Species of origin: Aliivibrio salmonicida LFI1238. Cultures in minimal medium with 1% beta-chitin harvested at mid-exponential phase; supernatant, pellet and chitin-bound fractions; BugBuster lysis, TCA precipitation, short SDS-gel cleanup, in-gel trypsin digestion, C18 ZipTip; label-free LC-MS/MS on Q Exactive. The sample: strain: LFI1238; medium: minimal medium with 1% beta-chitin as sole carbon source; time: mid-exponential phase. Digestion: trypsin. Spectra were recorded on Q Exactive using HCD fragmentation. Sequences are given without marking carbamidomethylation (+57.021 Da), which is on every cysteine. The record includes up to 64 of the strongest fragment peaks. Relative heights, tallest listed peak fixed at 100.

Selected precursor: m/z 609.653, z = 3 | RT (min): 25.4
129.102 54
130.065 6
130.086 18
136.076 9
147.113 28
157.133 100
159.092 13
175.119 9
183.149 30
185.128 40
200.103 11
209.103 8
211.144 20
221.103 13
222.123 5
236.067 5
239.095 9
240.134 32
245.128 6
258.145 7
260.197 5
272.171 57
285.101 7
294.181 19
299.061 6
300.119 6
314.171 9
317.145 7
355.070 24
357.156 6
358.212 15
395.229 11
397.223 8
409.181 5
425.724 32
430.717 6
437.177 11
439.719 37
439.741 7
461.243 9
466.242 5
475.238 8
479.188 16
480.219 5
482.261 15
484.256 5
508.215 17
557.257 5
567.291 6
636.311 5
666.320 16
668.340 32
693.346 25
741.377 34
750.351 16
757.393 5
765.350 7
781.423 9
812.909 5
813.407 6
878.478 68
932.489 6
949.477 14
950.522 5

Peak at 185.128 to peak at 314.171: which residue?
The distance between the peaks is 129.043, which fits the residue mass of glutamate (E), 129.043.

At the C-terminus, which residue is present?
The residue is lysine (K).

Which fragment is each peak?
* 129.102 = y1-H2O
* 130.086 = y1-NH3
* 147.113 = y1
* 157.133 = a2
* 159.092 = W immonium
* 183.149 = int PI-CO
* 185.128 = b2
* 209.103 = int HA
* 211.144 = int PI
* 240.134 = int EK-H2O
* 258.145 = int EK
* 294.181 = y2
* 300.119 = int PSD
* 314.171 = b3
* 395.229 = y3
* 397.223 = int PIW
* 430.717 = b8-H2O^2
* 437.177 = int PSDH
* 439.719 = b8^2
* 439.741 = y7^2
* 475.238 = b9^2
* 482.261 = y4
* 484.256 = int PIWS
* 508.215 = int PSDHA
* 636.311 = y11-NH3^2
* 668.340 = y5
* 693.346 = y12^2
* 741.377 = b7
* 757.393 = y13^2
* 781.423 = y6
* 812.909 = y14-H2O^2
* 813.407 = y14-NH3^2
* 878.478 = y7
* 932.489 = y8-NH3
* 949.477 = b9

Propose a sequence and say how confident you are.
AIEKPSDHAPIWSTFK [very high, 99%]

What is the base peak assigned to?
You are looking at a2 at m/z 157.133, which corresponds to the first 2 residues (AI), charge 1+, minus CO.